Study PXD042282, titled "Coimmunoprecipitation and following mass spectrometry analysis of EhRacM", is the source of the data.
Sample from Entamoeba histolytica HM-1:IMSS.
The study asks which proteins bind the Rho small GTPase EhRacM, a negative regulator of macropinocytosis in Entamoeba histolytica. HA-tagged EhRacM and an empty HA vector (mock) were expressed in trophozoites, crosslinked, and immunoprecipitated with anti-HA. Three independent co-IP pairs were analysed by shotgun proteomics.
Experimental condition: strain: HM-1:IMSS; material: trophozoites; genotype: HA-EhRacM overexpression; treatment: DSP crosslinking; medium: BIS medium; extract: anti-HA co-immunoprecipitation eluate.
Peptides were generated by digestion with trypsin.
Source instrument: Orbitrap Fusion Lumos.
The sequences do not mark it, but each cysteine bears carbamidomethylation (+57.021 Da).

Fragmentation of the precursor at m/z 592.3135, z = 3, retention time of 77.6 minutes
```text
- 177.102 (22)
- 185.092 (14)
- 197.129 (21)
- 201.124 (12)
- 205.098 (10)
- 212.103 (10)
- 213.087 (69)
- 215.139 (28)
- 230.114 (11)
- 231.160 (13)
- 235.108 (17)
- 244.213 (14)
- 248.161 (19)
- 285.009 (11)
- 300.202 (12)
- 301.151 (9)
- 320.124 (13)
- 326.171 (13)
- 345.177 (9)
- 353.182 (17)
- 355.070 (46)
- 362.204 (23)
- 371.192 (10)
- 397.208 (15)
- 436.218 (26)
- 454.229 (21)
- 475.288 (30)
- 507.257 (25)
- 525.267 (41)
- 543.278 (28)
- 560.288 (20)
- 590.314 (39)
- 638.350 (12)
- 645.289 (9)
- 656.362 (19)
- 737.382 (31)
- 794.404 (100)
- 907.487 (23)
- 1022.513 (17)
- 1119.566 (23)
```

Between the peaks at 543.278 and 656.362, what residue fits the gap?
Gap 113.084: leucine or isoleucine (L/I), residue mass 113.084.

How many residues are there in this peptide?
16 amino acid residues.

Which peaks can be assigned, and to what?
248.161,y2
362.204,y3
475.288,y4
590.314,y5
737.382,y6
794.404,y7
907.487,y8
1022.513,y9
1119.566,y10
560.288,y10^2
371.192,b3
543.278,b5
656.362,b6
345.177,y3-NH3
353.182,b3-H2O
454.229,b4-H2O
525.267,b5-H2O
638.350,b6-H2O
215.139,a2
177.102,int. GF-CO
185.092,int. PD-CO
205.098,int. GF
212.103,int. QT-H2O
213.087,int. PD
230.114,int. QT
301.151,int. QTA
320.124,int. GFD
326.171,int. LPD
397.208,int. ALPD
645.289,int. PDLGFD

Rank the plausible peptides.
EIQTALPDLGFDLNTK
Confidence: 99%